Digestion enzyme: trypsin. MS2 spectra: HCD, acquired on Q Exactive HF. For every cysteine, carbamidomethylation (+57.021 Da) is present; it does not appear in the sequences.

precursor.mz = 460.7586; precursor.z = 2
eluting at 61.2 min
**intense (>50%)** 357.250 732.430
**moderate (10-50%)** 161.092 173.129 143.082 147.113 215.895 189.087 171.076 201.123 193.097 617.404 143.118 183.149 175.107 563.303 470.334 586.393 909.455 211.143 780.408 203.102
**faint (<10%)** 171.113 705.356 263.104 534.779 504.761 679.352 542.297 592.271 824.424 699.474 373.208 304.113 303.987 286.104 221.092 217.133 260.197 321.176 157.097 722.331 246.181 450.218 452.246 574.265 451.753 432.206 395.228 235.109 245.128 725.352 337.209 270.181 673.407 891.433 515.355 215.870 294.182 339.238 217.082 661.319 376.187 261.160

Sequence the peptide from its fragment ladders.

The precursor is at m/z 460.7586, its charge is 2+, and its neutral mass is 919.503 Da.

The y series goes from the C-terminus, and its starting value is water plus a proton (19.018):
y1 147.113: +128.095 = K
y2 260.197: +113.084 = L/I
y3 357.250: +97.053 = P
y4 470.334: +113.084 = L/I
y5 617.404: +147.070 = F
y6 732.430: +115.026 = D
The gap from the last y ion to the whole peptide (MH+) is 188.08, which corresponds to a mass that would fit G + M, or S + T

b series, read from the N-terminus, beginning at a proton (1.007):
b2 189.087: +188.080 = a mass that would fit G + M, or S + T
b3 304.113: +115.026 = D
b(n) 661.319: +357.206 = residues left unassigned
From the last b ion to the whole peptide (MH+ - H2O): 241.18 = a mass that would fit K + L/I

Partial sequence: <gap 188.080>DFLPLK. Any L could be I.

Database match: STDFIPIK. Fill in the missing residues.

ST weighs 188.080, for the gap of 188.080.
Peptide mass: 919.501 Da (calculated).

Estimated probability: 0.99
Assigned peaks:
* 147.113 = y1
* 260.197 = y2
* 357.250 = y3
* 470.334 = y4
* 617.404 = y5
* 732.430 = y6
* 189.087 = b2
* 304.113 = b3
* 661.319 = b6
* 339.238 = y3-H2O
* 171.076 = b2-H2O
* 286.104 = b3-H2O
* 161.092 = a2
* 451.753 = p-H2O(2+)
* 452.246 = p-NH3(2+)
* 183.149 = int. IP-CO
* 211.143 = int. IP
* 217.082 = int. TD
* 235.109 = int. DF-CO
* 261.160 = int. FI
* 263.104 = int. DF
* 376.187 = int. DFI